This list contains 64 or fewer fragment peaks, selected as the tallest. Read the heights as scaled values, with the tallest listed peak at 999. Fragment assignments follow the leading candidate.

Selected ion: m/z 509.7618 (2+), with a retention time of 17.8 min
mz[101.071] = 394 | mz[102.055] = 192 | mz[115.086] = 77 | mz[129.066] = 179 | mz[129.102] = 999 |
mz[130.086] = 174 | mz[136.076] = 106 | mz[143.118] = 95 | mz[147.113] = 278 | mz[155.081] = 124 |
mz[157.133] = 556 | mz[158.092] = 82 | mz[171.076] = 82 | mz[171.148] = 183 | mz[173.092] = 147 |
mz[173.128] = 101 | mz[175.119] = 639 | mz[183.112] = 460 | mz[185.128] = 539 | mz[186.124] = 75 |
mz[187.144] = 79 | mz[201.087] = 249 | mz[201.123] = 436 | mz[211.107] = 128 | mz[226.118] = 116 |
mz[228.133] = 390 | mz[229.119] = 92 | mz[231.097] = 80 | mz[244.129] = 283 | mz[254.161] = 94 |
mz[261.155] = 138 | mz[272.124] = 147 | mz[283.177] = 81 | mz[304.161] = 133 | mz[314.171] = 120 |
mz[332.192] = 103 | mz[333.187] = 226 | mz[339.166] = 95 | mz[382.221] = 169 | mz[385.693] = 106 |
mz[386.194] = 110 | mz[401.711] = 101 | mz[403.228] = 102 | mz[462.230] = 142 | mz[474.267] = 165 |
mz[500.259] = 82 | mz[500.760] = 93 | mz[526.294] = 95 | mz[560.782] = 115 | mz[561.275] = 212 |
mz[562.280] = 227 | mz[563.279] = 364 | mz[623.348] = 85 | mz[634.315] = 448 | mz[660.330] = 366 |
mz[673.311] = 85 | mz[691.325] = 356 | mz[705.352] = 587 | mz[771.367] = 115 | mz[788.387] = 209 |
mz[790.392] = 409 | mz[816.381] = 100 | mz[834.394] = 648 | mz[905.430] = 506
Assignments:
175.119 y1 +R
333.187 y3 +SA
462.230 y4 +E
563.279 y5 +T
634.315 y6 +A
705.352 y7 +A
834.394 y8 +E
905.430 y9 +A
185.128 b2 +IA
314.171 b3 +E
158.092 y1-NH3
816.381 y8-H2O
157.133 a2
500.760 prec-H2O^2
226.118 int. AAT-H2O
244.129 int. AAT
272.124 int. AEA
102.055 Imm-E
Candidate: IAEAATESAR, 99%
Modifications: none
Chemical formula: C41H71N13O17
Theoretical neutral mass: 1017.5091 Da
Mass error: -0.0 ppm
Bond coverage: 8 of 9
Residues whose order the peaks leave open: S8-A9

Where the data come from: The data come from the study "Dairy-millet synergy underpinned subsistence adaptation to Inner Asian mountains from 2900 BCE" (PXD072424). Conditions of this sample: organism: Homo sapiens; material: dental calculus; extract: EDTA demineralization, FASP tryptic digest. The proteins were cleaved with trypsin. Acquisition instrument: Q Exactive HF.